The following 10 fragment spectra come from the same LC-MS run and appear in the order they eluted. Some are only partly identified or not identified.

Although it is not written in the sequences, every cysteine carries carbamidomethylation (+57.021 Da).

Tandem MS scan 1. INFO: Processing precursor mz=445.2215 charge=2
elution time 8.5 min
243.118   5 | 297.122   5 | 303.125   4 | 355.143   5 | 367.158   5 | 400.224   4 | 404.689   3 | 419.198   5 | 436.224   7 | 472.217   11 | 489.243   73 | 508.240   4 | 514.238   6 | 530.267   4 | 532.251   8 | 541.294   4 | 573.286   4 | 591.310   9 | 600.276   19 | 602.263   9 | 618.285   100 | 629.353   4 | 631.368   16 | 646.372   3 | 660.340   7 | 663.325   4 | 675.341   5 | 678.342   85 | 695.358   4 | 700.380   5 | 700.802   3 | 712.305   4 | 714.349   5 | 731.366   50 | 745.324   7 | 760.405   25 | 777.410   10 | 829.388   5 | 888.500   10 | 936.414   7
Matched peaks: 436.224 p-H2O^2+, 472.217 y4-NH3, 489.243 y4, 600.276 y5-H2O, 618.285 y5, 714.349 y6-NH3, 731.366 y6
Best match: GTLEGQER (fairly high, 85%); or anything else (very low, 15%)

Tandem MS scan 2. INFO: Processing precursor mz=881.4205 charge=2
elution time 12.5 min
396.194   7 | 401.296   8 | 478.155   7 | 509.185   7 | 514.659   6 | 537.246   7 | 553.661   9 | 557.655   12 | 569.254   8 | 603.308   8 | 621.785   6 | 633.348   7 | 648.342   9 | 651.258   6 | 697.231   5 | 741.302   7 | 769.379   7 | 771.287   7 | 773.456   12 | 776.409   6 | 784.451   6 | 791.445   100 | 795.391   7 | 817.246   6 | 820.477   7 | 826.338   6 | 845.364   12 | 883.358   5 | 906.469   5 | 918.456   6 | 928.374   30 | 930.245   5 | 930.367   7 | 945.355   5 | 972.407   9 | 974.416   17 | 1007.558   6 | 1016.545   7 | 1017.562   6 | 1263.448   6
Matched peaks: none
Best match: no peptide assigned

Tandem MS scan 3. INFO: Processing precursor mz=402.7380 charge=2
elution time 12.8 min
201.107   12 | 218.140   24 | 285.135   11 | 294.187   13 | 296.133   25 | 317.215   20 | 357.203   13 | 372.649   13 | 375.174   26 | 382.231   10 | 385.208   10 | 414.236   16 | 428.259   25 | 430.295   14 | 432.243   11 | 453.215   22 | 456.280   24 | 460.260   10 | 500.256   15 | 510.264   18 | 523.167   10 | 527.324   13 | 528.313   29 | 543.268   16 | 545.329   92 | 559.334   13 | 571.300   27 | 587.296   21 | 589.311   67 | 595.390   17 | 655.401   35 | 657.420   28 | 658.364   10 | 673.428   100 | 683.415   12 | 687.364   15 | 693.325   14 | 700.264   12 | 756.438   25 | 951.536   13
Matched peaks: 317.215 y3, 375.174 b3, 430.295 y4, 456.280 internal KDLV, 527.324 y5-H2O, 528.313 y5-NH3, 545.329 y5, 655.401 y6-H2O, 658.364 b6, 673.428 y6
Best match: MKDLVAK (medium, 80%); or anything else (very low, 20%)

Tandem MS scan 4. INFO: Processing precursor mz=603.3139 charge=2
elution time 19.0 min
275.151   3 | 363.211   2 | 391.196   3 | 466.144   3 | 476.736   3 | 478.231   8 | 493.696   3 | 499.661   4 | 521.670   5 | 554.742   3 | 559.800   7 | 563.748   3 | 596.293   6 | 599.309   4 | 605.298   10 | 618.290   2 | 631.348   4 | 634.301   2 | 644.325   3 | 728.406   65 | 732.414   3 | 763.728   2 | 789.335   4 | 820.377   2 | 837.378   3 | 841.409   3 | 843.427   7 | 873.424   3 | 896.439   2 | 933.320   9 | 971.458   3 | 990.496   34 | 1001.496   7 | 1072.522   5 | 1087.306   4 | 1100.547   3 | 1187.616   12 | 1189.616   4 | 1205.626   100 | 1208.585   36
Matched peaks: none
Best match: not identified

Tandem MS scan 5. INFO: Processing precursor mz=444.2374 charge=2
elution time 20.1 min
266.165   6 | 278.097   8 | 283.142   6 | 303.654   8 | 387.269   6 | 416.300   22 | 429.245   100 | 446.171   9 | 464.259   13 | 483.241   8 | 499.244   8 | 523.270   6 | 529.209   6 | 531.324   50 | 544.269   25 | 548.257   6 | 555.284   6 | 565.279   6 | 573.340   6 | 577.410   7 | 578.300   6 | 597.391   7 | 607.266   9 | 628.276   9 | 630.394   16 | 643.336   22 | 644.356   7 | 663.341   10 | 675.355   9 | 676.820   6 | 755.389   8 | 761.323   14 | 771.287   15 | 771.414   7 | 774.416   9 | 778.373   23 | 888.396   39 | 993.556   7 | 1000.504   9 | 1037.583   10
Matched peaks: 283.142 internal PNA, 429.245 y4, 544.269 y5, 643.336 y6
Best match: LMVDPNAK (medium, 75%); or anything else (very low, 25%)

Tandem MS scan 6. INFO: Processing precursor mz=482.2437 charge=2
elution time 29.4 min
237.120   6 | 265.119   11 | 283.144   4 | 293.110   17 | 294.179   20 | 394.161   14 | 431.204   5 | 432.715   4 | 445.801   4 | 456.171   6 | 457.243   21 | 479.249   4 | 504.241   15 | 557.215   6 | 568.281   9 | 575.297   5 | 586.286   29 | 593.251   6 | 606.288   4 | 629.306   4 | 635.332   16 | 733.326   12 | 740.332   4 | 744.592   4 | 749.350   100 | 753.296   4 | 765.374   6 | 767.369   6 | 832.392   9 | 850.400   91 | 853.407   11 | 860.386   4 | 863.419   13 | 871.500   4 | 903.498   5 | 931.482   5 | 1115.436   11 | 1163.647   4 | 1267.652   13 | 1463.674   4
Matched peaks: 265.119 internal TY, 293.110 internal YE, 294.179 y2, 394.161 internal TYE, 457.243 y3, 568.281 y4-H2O, 586.286 y4, 749.350 y5, 832.392 y6-H2O, 850.400 y6
Best match: ITYEYFK (fairly high, 95%)

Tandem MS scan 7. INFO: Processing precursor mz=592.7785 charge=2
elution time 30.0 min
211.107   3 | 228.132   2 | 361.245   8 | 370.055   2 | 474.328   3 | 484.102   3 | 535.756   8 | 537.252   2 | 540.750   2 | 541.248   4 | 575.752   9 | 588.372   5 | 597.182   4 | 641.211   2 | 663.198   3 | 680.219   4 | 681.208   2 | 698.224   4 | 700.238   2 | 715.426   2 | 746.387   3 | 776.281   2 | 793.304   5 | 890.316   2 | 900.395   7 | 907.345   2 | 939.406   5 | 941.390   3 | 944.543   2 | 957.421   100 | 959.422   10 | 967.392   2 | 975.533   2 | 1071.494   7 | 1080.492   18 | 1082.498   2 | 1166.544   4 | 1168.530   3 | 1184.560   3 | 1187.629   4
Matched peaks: none
Best match: unidentified

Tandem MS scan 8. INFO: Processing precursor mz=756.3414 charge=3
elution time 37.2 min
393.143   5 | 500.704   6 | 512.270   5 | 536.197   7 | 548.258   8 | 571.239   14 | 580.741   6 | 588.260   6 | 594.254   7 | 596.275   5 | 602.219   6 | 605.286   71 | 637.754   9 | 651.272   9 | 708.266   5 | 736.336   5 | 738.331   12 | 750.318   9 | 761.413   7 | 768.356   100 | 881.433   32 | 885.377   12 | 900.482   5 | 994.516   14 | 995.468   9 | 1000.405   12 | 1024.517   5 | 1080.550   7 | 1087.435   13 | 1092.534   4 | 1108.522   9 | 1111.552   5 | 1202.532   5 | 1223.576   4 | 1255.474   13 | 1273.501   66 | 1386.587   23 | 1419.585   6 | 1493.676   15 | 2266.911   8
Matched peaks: none
Best match: unassigned

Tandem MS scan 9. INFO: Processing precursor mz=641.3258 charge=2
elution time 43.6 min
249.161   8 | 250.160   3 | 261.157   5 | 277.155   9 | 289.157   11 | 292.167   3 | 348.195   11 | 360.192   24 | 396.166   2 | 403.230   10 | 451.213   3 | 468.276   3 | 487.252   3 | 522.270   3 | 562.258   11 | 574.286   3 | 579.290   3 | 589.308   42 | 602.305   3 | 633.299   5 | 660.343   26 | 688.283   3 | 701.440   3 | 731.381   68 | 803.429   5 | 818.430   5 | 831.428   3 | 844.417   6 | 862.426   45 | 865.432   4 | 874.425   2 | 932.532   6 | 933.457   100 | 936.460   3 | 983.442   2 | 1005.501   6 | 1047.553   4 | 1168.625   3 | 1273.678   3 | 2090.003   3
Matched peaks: none
Best match: no reliable match

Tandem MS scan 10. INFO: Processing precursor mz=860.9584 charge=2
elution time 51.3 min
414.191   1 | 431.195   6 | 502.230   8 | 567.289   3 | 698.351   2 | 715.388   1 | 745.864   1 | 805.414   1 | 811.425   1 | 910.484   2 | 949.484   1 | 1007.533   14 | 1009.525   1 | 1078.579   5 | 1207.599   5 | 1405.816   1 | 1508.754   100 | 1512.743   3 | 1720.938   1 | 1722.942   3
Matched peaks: none
Best match: unidentified

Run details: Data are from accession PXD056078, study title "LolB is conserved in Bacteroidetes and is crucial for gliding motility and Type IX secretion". The biological material was derived from Flavobacterium johnsoniae. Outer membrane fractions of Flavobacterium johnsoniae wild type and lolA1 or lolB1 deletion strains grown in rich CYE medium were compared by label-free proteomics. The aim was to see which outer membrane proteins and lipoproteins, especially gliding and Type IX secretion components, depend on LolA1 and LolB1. The peptides result from digestion with trypsin. Spectrometer: timsTOF Pro.